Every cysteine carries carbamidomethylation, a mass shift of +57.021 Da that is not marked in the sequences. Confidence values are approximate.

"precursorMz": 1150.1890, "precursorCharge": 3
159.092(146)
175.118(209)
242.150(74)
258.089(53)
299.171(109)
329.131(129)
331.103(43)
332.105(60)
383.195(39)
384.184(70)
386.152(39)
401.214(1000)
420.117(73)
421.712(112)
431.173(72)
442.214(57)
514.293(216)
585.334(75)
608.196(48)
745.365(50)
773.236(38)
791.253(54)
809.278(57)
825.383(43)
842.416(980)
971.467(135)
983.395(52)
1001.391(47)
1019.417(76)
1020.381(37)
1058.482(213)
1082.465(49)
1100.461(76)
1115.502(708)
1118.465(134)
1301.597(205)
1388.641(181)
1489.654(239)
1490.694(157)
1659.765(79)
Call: STCSGDSGGPLVCNGVLQGITSWGSEPCALPER
How sure: 99%
Mods: only the fixed ones
Mass error: -1.2 ppm
Share of listed intensity explained: 89%
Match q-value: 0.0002
Taxon: Homo sapiens
Neutral mass: 3447.545 Da
Interpreted peaks: 159.092 (imm. W) | 175.118 (y1) | 242.150 (int. LQ) | 258.089 (int. PC) | 299.171 (int. LQG) | 331.103 (b3-H2O) | 384.184 (y3-NH3) | 401.214 (y3) | 420.117 (int. CSGD) | 421.712 (y7 2+) | 431.173 (int. VCNG) | 514.293 (y4) | 585.334 (y5) | 608.196 (b6) | 745.365 (y6) | 791.253 (b9-H2O) | 809.278 (b9) | 825.383 (y7-NH3) | 842.416 (y7) | 971.467 (y8) | 1001.391 (b11-H2O) | 1019.417 (b11) | 1058.482 (y9) | 1100.461 (b12-H2O) | 1115.502 (y10) | 1118.465 (b12) | 1301.597 (y11) | 1388.641 (y12) | 1489.654 (y13) | 1659.765 (y15)

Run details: The sample derives from Homo sapiens. Experimental condition: material: seminal plasma; clinical group: healthy normozoospermic fertile. The digesting enzyme was trypsin. Instrument for these spectra: Q Exactive HF.